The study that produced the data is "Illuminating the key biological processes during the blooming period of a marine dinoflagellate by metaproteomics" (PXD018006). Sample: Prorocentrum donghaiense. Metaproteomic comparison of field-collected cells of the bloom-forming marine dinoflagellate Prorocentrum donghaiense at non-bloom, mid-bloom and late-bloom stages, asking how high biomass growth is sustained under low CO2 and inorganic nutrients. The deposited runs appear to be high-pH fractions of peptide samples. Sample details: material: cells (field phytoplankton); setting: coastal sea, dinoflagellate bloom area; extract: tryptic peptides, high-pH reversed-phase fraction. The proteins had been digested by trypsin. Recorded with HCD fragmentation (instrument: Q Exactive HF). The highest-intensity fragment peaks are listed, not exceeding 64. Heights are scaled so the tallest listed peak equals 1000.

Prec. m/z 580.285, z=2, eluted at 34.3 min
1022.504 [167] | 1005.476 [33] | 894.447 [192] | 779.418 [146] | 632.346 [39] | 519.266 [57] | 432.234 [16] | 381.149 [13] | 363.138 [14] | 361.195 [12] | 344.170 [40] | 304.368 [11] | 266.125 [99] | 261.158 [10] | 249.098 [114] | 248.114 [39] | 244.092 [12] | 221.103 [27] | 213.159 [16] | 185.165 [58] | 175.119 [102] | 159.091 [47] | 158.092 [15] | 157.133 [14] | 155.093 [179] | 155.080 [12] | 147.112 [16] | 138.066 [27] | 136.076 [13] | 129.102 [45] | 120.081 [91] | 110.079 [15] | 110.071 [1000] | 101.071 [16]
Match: HQDFLSAWR
How sure: confident, 99%
Chemical formula: C53H74N16O14
Monoisotopic mass: 1158.5570 Da
Explained intensity: 84%
Backbone bonds with an ion: 8 of 8
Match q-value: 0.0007
Measured neutral mass: 1158.555 Da
Order not shown by the fragments: none
Ions assigned:
110.071  Imm-H
894.447  y7
1022.504  y8
779.418  y6
249.098  b2-NH3
175.119  y1
266.125  b2
120.081  Imm-F
519.266  y4
159.091  Imm-W
344.170  y2-NH3
632.346  y5
248.114  b2-H2O
1005.476  y8-NH3
432.234  y3
101.071  Imm-Q
158.092  y1-NH3
363.138  b3-H2O
381.149  b3
361.195  y2
244.092  QD internal
261.158  FL internal